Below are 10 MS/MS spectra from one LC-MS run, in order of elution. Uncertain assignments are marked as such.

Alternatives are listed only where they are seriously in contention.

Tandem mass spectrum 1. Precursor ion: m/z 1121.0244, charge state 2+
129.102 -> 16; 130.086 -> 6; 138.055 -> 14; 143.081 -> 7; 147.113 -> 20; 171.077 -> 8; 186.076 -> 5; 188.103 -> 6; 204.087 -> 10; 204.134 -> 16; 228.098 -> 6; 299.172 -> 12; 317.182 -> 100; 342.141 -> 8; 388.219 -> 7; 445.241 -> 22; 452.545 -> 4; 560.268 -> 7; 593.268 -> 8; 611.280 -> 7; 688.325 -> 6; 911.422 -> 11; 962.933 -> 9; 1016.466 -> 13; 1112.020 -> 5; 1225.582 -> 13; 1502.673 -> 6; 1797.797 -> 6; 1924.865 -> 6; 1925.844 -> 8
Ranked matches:
1) GGP(+15.99)GGP(+15.99)GVKGDKGEP(+15.99)GSAGADGAP(+15.99)GK (70%)
2) another sequence or form (30%)
Marked peaks:
129.102 -> 16 y1-18; 130.086 -> 6 y1-17; 138.055 -> 14 none; 143.081 -> 7 internal GP(+15.99)-28; 147.113 -> 20 y1; 171.077 -> 8 internal GP(+15.99); 186.076 -> 5 none; 188.103 -> 6 none; 204.087 -> 10 none; 204.134 -> 16 y2; 228.098 -> 6 b3; 299.172 -> 12 y3-18; 317.182 -> 100 y3; 342.141 -> 8 b5; 388.219 -> 7 y4; 445.241 -> 22 y5; 452.545 -> 4 none; 560.268 -> 7 y6; 593.268 -> 8 b8-18; 611.280 -> 7 b8; 688.325 -> 6 y8; 911.422 -> 11 b11; 962.933 -> 9 b23^2; 1016.466 -> 13 y12; 1112.020 -> 5 p-18^2; 1225.582 -> 13 b14; 1502.673 -> 6 y17; 1797.797 -> 6 none; 1924.865 -> 6 b23; 1925.844 -> 8 none

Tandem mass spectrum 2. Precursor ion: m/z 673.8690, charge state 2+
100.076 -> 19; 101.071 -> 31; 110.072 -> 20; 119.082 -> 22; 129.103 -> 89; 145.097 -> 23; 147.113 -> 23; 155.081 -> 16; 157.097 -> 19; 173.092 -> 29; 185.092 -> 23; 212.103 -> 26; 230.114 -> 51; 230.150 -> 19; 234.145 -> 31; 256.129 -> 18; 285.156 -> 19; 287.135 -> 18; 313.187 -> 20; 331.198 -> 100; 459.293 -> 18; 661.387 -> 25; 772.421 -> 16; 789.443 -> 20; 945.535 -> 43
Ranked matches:
1) ATTQGVQTTKPSK (99%)
Modified residues: none | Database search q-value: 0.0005
Marked peaks:
100.076 -> 19 none; 101.071 -> 31 imm. Q; 110.072 -> 20 none; 119.082 -> 22 none; 129.103 -> 89 y1-18; 145.097 -> 23 a2; 147.113 -> 23 y1; 155.081 -> 16 b2-18; 157.097 -> 19 internal GV; 173.092 -> 29 b2; 185.092 -> 23 internal PS; 212.103 -> 26 internal TQ-18; 230.114 -> 51 internal TQ; 230.150 -> 19 internal TK; 234.145 -> 31 y2; 256.129 -> 18 b3-18; 285.156 -> 19 internal QGV; 287.135 -> 18 internal TQG; 313.187 -> 20 y3-18; 331.198 -> 100 y3; 459.293 -> 18 y4; 661.387 -> 25 y6; 772.421 -> 16 y7-17; 789.443 -> 20 y7; 945.535 -> 43 y9

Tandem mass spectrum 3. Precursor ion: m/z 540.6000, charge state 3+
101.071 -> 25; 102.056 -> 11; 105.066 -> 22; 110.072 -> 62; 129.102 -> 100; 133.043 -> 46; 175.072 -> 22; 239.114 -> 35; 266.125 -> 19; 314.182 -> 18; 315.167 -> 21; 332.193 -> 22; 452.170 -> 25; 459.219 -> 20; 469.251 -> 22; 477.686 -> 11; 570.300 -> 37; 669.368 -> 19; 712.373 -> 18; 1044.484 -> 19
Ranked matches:
1) KSSSSVSC(+57.02)QVTHQGK (90%)
Modified residues: carbamidomethylation on C8 | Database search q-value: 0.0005
Marked peaks:
101.071 -> 25 imm. Q; 102.056 -> 11 none; 105.066 -> 22 none; 110.072 -> 62 imm. H; 129.102 -> 100 y1-18; 133.043 -> 46 imm. C(cam); 175.072 -> 22 internal SS; 239.114 -> 35 internal TH; 266.125 -> 19 internal HQ; 314.182 -> 18 y3-18; 315.167 -> 21 y3-17; 332.193 -> 22 y3; 452.170 -> 25 none; 459.219 -> 20 b5-18; 469.251 -> 22 y4; 477.686 -> 11 none; 570.300 -> 37 y5; 669.368 -> 19 y6; 712.373 -> 18 none; 1044.484 -> 19 y9

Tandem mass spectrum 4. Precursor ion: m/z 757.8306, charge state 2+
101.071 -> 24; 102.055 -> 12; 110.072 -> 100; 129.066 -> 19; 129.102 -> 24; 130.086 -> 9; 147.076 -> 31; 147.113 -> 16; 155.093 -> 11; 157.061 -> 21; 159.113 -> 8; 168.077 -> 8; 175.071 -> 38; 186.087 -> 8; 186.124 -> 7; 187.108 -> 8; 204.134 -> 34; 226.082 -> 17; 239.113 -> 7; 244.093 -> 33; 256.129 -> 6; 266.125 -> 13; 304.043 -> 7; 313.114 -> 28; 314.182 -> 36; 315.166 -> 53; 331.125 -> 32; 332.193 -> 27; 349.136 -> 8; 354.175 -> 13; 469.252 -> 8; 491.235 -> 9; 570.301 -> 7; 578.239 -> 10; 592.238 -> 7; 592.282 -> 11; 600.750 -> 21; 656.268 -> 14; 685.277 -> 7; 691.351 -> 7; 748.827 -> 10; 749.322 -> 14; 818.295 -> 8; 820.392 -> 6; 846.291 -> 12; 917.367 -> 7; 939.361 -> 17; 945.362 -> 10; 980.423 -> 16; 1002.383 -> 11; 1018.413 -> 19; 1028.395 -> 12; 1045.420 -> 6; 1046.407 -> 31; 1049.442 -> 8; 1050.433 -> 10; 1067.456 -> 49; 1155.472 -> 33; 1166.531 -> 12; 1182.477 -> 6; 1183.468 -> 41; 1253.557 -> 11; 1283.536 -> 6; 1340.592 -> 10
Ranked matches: unidentified

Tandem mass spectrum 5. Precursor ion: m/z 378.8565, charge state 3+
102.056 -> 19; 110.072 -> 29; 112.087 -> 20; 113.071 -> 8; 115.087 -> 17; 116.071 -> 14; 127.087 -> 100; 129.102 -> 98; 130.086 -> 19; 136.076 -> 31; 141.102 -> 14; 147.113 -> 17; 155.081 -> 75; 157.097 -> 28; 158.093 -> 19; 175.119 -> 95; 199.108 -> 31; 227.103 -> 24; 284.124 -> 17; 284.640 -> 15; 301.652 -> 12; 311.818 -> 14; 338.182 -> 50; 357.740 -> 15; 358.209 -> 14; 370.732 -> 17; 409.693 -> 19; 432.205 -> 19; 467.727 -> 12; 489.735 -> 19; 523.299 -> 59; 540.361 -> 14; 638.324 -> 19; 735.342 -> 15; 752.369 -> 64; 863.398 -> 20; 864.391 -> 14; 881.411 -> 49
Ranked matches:
1) VGPENDK(+57.02)YR (70%)
2) another sequence or form (30%)
Marked peaks:
102.056 -> 19 imm. E; 110.072 -> 29 none; 112.087 -> 20 imm. R-17; 113.071 -> 8 none; 115.087 -> 17 none; 116.071 -> 14 none; 127.087 -> 100 internal GP-28; 129.102 -> 98 a2; 130.086 -> 19 none; 136.076 -> 31 imm. Y; 141.102 -> 14 none; 147.113 -> 17 none; 155.081 -> 75 internal GP; 157.097 -> 28 b2; 158.093 -> 19 y1-17; 175.119 -> 95 y1; 199.108 -> 31 internal PE-28; 227.103 -> 24 internal PE; 284.124 -> 17 internal GPE; 284.640 -> 15 none; 301.652 -> 12 none; 311.818 -> 14 none; 338.182 -> 50 y2; 357.740 -> 15 none; 358.209 -> 14 none; 370.732 -> 17 none; 409.693 -> 19 none; 432.205 -> 19 y6-18^2; 467.727 -> 12 none; 489.735 -> 19 y7^2; 523.299 -> 59 y3; 540.361 -> 14 none; 638.324 -> 19 y4; 735.342 -> 15 y5-17; 752.369 -> 64 y5; 863.398 -> 20 y6-18; 864.391 -> 14 y6-17; 881.411 -> 49 y6

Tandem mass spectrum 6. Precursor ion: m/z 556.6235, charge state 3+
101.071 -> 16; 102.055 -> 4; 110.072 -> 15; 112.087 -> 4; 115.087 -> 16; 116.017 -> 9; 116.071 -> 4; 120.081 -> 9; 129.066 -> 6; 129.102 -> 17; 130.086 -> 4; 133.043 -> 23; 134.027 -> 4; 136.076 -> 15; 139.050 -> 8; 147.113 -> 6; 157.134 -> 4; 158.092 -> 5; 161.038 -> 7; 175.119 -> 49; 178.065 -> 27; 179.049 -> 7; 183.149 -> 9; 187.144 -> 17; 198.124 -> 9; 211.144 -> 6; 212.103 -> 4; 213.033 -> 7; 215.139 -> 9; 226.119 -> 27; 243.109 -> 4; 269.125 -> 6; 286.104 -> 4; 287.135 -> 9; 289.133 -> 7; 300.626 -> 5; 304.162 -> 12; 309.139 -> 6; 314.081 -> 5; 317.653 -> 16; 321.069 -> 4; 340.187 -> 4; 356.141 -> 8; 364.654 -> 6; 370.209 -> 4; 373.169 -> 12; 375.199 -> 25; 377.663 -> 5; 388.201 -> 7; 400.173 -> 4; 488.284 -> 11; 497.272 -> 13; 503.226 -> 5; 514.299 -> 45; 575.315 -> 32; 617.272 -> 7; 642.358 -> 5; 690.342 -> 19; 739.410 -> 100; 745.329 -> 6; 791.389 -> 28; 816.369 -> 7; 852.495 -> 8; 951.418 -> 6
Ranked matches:
1) C(+57.02)KVN(+0.98)NQALPQPIER (85%)
2) C(+57.02)KVNN(+0.98)QALPQPIER (15%)
The fragments leave the site open.
Modified residues: carbamidomethylation on C1 and deamidation on N4 | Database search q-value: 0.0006
Marked peaks, taking the likeliest candidate:
101.071 -> 16 imm. Q; 102.055 -> 4 imm. E; 110.072 -> 15 none; 112.087 -> 4 imm. R-17; 115.087 -> 16 none; 116.017 -> 9 none; 116.071 -> 4 none; 120.081 -> 9 none; 129.066 -> 6 none; 129.102 -> 17 none; 130.086 -> 4 none; 133.043 -> 23 a1; 134.027 -> 4 none; 136.076 -> 15 none; 139.050 -> 8 none; 147.113 -> 6 none; 157.134 -> 4 none; 158.092 -> 5 y1-17; 161.038 -> 7 none; 175.119 -> 49 y1; 178.065 -> 27 none; 179.049 -> 7 none; 183.149 -> 9 internal LP-28; 187.144 -> 17 none; 198.124 -> 9 internal PQ-28; 211.144 -> 6 internal LP; 212.103 -> 4 none; 213.033 -> 7 none; 215.139 -> 9 none; 226.119 -> 27 internal PQ; 243.109 -> 4 b4-18^2; 269.125 -> 6 none; 286.104 -> 4 none; 287.135 -> 9 y2-17; 289.133 -> 7 b2; 300.626 -> 5 b5-17^2; 304.162 -> 12 y2; 309.139 -> 6 b5^2; 314.081 -> 5 none; 317.653 -> 16 none; 321.069 -> 4 none; 340.187 -> 4 internal PIE; 356.141 -> 8 none; 364.654 -> 6 b6-17^2; 370.209 -> 4 y6^2; 373.169 -> 12 b6^2; 375.199 -> 25 none; 377.663 -> 5 none; 388.201 -> 7 b3; 400.173 -> 4 b7-17^2; 488.284 -> 11 none; 497.272 -> 13 y4-17; 503.226 -> 5 b4; 514.299 -> 45 y4; 575.315 -> 32 none; 617.272 -> 7 b5; 642.358 -> 5 y5; 690.342 -> 19 none; 739.410 -> 100 y6; 745.329 -> 6 b6; 791.389 -> 28 none; 816.369 -> 7 b7; 852.495 -> 8 y7; 951.418 -> 6 none

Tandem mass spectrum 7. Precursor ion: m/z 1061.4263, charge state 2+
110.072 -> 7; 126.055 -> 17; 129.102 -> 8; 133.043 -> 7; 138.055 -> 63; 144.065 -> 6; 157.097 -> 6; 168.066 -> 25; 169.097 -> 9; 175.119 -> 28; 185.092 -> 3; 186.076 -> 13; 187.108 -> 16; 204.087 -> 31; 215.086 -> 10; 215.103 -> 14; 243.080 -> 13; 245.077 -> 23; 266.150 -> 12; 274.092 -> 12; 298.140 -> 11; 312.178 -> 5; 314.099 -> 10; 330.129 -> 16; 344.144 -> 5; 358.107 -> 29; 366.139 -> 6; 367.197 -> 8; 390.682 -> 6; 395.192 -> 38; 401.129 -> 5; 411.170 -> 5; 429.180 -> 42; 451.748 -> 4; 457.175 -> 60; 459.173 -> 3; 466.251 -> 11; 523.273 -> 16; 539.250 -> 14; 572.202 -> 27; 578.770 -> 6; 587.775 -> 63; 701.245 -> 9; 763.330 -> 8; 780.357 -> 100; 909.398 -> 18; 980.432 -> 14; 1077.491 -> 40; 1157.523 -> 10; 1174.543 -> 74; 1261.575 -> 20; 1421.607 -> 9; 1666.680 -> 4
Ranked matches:
1) C(+39.99)VDVDEC(+57.02)SPPAEPC(+57.02)GPGHR (75%)
2) another sequence or form (25%)
Marked peaks:
110.072 -> 7 imm. H; 126.055 -> 17 none; 129.102 -> 8 none; 133.043 -> 7 imm. C(cam); 138.055 -> 63 none; 144.065 -> 6 none; 157.097 -> 6 internal SP-28; 168.066 -> 25 none; 169.097 -> 9 internal PA; 175.119 -> 28 y1; 185.092 -> 3 internal SP; 186.076 -> 13 none; 187.108 -> 16 internal VD-28; 204.087 -> 31 none; 215.086 -> 10 a2; 215.103 -> 14 internal VD; 243.080 -> 13 b2; 245.077 -> 23 internal DE; 266.150 -> 12 internal PPA; 274.092 -> 12 none; 298.140 -> 11 internal PAE; 312.178 -> 5 y2; 314.099 -> 10 none; 330.129 -> 16 internal DVD; 344.144 -> 5 internal VDE; 358.107 -> 29 b3; 366.139 -> 6 none; 367.197 -> 8 none; 390.682 -> 6 none; 395.192 -> 38 internal PPAE; 401.129 -> 5 none; 411.170 -> 5 none; 429.180 -> 42 a4; 451.748 -> 4 none; 457.175 -> 60 b4; 459.173 -> 3 internal DVDE; 466.251 -> 11 y4; 523.273 -> 16 y5; 539.250 -> 14 y10^2; 572.202 -> 27 b5; 578.770 -> 6 y11-18^2; 587.775 -> 63 y11^2; 701.245 -> 9 b6; 763.330 -> 8 y7-17; 780.357 -> 100 y7; 909.398 -> 18 y8; 980.432 -> 14 y9; 1077.491 -> 40 y10; 1157.523 -> 10 y11-17; 1174.543 -> 74 y11; 1261.575 -> 20 y12; 1421.607 -> 9 y13; 1666.680 -> 4 none

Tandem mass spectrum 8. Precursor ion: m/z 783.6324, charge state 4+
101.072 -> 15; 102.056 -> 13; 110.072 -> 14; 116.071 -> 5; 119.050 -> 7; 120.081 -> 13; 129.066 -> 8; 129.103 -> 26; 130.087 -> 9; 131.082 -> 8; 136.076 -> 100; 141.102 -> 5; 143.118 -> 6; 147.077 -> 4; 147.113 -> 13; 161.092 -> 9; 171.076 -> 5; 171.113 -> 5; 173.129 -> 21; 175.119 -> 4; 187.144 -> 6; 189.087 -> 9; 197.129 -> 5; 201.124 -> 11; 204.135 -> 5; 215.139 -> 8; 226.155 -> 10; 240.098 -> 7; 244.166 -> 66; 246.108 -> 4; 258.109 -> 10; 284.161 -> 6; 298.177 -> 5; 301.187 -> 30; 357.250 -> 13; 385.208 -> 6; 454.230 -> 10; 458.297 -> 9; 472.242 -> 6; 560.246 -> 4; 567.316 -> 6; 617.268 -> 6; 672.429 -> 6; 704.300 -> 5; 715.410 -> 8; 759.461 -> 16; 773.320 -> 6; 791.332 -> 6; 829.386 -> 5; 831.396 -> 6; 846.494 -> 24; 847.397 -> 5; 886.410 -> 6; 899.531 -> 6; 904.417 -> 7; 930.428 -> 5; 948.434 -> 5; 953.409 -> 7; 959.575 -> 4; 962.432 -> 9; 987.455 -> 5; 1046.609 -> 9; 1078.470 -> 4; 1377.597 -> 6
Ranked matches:
1) TSSFH(+57.02)SSLTEQDSKDNTYSLSSTLTLPK (65%)
2) (+57.02)-TSSFHSSLTEQDSKDNTYSLSSTLTLPK (5%)
3) another sequence or form (30%)
The fragments leave the site open.
Marked peaks, taking the likeliest candidate:
101.072 -> 15 imm. Q; 102.056 -> 13 imm. E; 110.072 -> 14 imm. H; 116.071 -> 5 none; 119.050 -> 7 none; 120.081 -> 13 imm. F; 129.066 -> 8 none; 129.103 -> 26 y1-18; 130.087 -> 9 y1-17; 131.082 -> 8 none; 136.076 -> 100 imm. Y; 141.102 -> 5 none; 143.118 -> 6 none; 147.077 -> 4 none; 147.113 -> 13 y1; 161.092 -> 9 a2; 171.076 -> 5 b2-18; 171.113 -> 5 none; 173.129 -> 21 internal SL-28; 175.119 -> 4 none; 187.144 -> 6 internal LT-28; 189.087 -> 9 b2; 197.129 -> 5 internal LT-18; 201.124 -> 11 internal SL; 204.135 -> 5 none; 215.139 -> 8 internal LT; 226.155 -> 10 y2-18; 240.098 -> 7 none; 244.166 -> 66 y2; 246.108 -> 4 none; 258.109 -> 10 b3-18; 284.161 -> 6 none; 298.177 -> 5 none; 301.187 -> 30 none; 357.250 -> 13 y3; 385.208 -> 6 none; 454.230 -> 10 none; 458.297 -> 9 y4; 472.242 -> 6 internal LTEQ; 560.246 -> 4 none; 567.316 -> 6 none; 617.268 -> 6 b5; 672.429 -> 6 y6; 704.300 -> 5 b6; 715.410 -> 8 none; 759.461 -> 16 y7; 773.320 -> 6 b7-18; 791.332 -> 6 b7; 829.386 -> 5 none; 831.396 -> 6 none; 846.494 -> 24 y8; 847.397 -> 5 none; 886.410 -> 6 b8-18; 899.531 -> 6 none; 904.417 -> 7 b8; 930.428 -> 5 none; 948.434 -> 5 none; 953.409 -> 7 b17-17^2; 959.575 -> 4 y9; 962.432 -> 9 none; 987.455 -> 5 b9-18; 1046.609 -> 9 y10; 1078.470 -> 4 none; 1377.597 -> 6 b12

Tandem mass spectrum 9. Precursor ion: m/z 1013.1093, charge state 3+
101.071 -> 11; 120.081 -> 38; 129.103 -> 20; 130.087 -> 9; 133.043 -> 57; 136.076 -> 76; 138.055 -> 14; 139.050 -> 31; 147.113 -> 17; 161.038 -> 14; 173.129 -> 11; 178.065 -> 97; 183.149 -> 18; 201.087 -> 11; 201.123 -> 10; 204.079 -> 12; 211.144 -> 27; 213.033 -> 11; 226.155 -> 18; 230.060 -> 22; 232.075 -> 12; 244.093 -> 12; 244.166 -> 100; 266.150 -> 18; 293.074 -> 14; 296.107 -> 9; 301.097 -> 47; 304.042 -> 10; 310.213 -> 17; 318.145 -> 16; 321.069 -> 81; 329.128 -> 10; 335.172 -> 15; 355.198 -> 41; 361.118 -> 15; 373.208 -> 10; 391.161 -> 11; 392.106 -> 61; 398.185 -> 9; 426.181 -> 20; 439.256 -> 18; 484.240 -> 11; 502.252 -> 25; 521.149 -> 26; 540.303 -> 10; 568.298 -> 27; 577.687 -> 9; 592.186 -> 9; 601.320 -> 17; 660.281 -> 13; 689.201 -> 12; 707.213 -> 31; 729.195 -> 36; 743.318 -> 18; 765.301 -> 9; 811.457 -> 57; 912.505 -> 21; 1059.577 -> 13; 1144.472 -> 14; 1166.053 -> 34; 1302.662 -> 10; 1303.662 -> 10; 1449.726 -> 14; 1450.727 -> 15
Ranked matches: unassigned

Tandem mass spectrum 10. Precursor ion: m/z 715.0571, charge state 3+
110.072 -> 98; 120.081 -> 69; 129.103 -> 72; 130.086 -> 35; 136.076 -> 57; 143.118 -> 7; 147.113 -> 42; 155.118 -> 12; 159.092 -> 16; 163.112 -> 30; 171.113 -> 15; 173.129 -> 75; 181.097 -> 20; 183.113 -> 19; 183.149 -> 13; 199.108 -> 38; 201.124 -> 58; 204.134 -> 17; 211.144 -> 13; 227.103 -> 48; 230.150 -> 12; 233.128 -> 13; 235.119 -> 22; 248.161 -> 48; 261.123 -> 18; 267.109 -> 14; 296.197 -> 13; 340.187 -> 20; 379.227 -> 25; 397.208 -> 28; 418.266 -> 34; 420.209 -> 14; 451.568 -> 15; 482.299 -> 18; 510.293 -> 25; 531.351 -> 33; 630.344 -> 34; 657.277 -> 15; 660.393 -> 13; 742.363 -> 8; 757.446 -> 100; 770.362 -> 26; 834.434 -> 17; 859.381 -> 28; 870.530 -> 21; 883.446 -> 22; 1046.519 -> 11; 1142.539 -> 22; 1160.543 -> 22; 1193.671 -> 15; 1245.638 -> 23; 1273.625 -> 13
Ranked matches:
1) LSISGTYDLTSILPELGITK, carrying a sodium ion in place of a proton (+21.982 Da) at an undetermined site (90%)
Marked peaks:
110.072 -> 98 none; 120.081 -> 69 none; 129.103 -> 72 y1-18; 130.086 -> 35 y1-17; 136.076 -> 57 imm. Y; 143.118 -> 7 internal LG-28; 147.113 -> 42 y1; 155.118 -> 12 none; 159.092 -> 16 none; 163.112 -> 30 none; 171.113 -> 15 internal LG; 173.129 -> 75 a2; 181.097 -> 20 none; 183.113 -> 19 b2-18; 183.149 -> 13 internal LP-28; 199.108 -> 38 internal PE-28; 201.124 -> 58 b2; 204.134 -> 17 none; 211.144 -> 13 internal LP; 227.103 -> 48 internal PE; 230.150 -> 12 y2-18; 233.128 -> 13 none; 235.119 -> 22 none; 248.161 -> 48 y2; 261.123 -> 18 none; 267.109 -> 14 none; 296.197 -> 13 b3-18; 340.187 -> 20 internal LPE; 379.227 -> 25 y7^2; 397.208 -> 28 internal PELG; 418.266 -> 34 y4; 420.209 -> 14 none; 451.568 -> 15 none; 482.299 -> 18 none; 510.293 -> 25 internal PELGI; 531.351 -> 33 y5; 630.344 -> 34 none; 657.277 -> 15 none; 660.393 -> 13 y6; 742.363 -> 8 none; 757.446 -> 100 y7; 770.362 -> 26 none; 834.434 -> 17 none; 859.381 -> 28 b8; 870.530 -> 21 y8; 883.446 -> 22 none; 1046.519 -> 11 none; 1142.539 -> 22 b11-18; 1160.543 -> 22 b11; 1193.671 -> 15 none; 1245.638 -> 23 a12; 1273.625 -> 13 b12

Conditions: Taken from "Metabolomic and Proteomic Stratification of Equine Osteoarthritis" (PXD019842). Material from Equus caballus was analysed. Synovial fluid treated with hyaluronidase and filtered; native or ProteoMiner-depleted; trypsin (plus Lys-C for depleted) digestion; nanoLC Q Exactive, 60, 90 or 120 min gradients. The sample: material: synovial fluid; extract: native (no depletion). Digestion was done with trypsin. The mass spectrometer used for acquisition was Q Exactive.